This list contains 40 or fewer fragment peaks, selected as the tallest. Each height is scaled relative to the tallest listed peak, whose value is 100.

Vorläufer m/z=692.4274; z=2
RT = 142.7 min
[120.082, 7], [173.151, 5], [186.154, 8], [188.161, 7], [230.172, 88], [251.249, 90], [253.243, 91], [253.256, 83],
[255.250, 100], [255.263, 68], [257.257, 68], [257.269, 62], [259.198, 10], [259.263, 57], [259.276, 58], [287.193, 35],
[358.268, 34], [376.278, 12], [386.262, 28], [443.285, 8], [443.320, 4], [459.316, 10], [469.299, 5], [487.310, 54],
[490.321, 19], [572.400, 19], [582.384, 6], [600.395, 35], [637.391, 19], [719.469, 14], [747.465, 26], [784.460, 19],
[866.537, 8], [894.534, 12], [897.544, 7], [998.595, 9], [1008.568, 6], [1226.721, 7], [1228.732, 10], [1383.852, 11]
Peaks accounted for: 230.172 (cleaved tag), 487.310 (b3), 600.395 (b4), 287.193 (b1), 358.268 (a2), 386.262 (b2), 747.465 (b5), 490.321 (y2), 784.460 (y4), 637.391 (y3), 572.400 (a4), 719.469 (a5), 894.534 (b6), 376.278 (y1), 1383.852 (parent), 259.198 (a1), 459.316 (a3), 998.595 (y6), 866.537 (a6), 897.544 (y5), 120.082 (imm(F)), 582.384 (b4-H2O), 469.299 (b3-H2O)
Best candidate: [TMT6plex]-GVTLFFNK[TMT6plex]
Confidence: firm
Modifications: a TMT 6/10/11-plex tag on the N-terminus and a TMT 6/10/11-plex tag on K8 | Molecular formula: C61[13C]8H108N12[15N]2O15 | Calculated mass: 1382.8328 Da | Bond coverage: 7 of 7 | Protein match: CSMD (MGAL_10B076815, A0A8B6GEX6) | Protein positions: 447-454 | Taxon: Mytilus galloprovincialis | Observed mass: 1382.840 Da | Residues the ladder does not order: none

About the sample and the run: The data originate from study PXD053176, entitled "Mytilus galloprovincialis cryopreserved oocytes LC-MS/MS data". The specimen is from Mytilus galloprovincialis. The study tests how two cryoprotectants, dimethyl sulfoxide and ethylene glycol, affect Mediterranean mussel oocytes, either alone with flash freezing or followed by monitored slow freezing, against seawater controls. Oocytes from four females were split into five treatments. The 20 samples were TMT-labelled and pooled, so each run holds a mix of conditions. Digestion of the proteins employed trypsin. Spectra from LTQ Orbitrap Elite.